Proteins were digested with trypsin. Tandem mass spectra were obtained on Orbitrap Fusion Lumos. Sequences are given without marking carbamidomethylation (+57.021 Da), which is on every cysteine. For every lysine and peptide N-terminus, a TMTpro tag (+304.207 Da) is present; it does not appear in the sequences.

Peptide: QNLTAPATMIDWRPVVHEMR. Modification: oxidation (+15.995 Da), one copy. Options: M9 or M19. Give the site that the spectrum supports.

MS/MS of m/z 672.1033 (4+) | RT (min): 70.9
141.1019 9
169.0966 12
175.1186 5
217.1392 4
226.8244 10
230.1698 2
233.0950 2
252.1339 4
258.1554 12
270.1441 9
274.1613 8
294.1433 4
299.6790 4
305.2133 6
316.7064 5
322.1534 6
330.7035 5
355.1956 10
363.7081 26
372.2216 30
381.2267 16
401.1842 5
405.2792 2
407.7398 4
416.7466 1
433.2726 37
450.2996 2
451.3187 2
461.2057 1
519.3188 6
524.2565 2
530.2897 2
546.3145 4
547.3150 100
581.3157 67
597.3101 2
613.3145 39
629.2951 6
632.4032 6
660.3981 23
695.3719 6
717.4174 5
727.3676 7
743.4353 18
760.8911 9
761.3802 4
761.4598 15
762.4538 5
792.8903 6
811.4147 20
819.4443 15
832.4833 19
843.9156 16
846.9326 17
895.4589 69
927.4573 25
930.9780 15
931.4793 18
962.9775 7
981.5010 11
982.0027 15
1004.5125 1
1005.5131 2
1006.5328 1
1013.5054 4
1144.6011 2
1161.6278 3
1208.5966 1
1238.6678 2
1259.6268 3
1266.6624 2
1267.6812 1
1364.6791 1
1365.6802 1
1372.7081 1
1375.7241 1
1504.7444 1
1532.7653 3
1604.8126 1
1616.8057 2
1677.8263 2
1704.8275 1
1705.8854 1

Modification at M19 explains y2 at 322.1534, y9^2+ at 613.3145 and y11^2+ at 727.3676; modification at M9 does not. So it is M19: QNLTAPATMIDWRPVVHEM[Oxidation]R.

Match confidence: 0.99
Peak labels: 175.1186 y1 | 252.1339 TAP-H2O internal | 258.1554 y2-CH4SO | 270.1441 TAP internal | 305.2133 tag ion | 322.1534 y2 | 401.1842 PATM internal | 405.2792 a1 | 433.2726 b1 | 461.2057 TMID internal | 519.3188 a2 | 524.2565 y4-CH4SO | 530.2897 b2-NH3 | 547.3150 b2 | 581.3157 y9-CH4SO^2+ | 613.3145 y9^2+ | 629.2951 PATMID internal | 632.4032 a3 | 660.3981 b3 | 695.3719 y11-CH4SO^2+ | 727.3676 y11^2+ | 743.4353 b4-H2O | 760.8911 y12-CH4SO^2+ | 792.8903 y12^2+ | 819.4443 y7-CH4SO | 832.4833 b5 | 895.4589 y15-CH4SO^2+ | 927.4573 y15^2+ | 930.9780 y16-CH4SO^2+ | 931.4793 y16-CH4SO^2+ 13C | 962.9775 y16^2+ | 981.5010 y17-CH4SO^2+ | 982.0027 y17-CH4SO^2+ 13C | 1013.5054 y17^2+ | 1161.6278 y9-CH4SO | 1208.5966 y9-NH3